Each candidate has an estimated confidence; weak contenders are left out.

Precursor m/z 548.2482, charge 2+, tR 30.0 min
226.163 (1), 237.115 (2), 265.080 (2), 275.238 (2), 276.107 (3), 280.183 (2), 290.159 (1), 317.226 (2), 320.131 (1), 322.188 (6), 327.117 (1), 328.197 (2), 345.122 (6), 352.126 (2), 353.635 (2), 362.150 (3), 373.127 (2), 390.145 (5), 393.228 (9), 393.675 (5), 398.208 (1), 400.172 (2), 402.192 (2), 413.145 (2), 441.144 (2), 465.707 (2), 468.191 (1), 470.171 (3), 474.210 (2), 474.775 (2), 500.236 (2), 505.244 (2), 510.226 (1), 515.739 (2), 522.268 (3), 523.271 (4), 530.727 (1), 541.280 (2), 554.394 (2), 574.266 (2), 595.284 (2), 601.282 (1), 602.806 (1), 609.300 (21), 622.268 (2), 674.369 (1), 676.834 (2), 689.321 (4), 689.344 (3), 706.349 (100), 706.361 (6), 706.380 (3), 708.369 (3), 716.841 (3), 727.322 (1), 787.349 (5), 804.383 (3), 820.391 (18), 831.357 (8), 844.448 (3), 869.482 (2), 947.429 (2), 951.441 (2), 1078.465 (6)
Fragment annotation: 322.188 (y2) | 393.228 (y3) | 522.268 (y4) | 609.300 (y5) | 706.349 (y6) | 820.391 (y7) | 951.441 (y8) | 276.107 (b3) | 390.145 (b4) | 505.244 (y4-NH3) | 689.321 (y6-NH3) | 402.192 (y7-NH3++) | 470.171 (b5-NH3) | 362.150 (a4)
Proposed peptides:
  SGMNPSEAFR | confident
Elemental formula: C45H70N14O16S | Mass error: +0.3 ppm | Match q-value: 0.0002 | Stretches of unproven order: S1-G2, F9-R10

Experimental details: Sample conditions: extract: PBS wash with protease inhibitors. Digestion was done with trypsin. Which instrument? timsTOF Pro.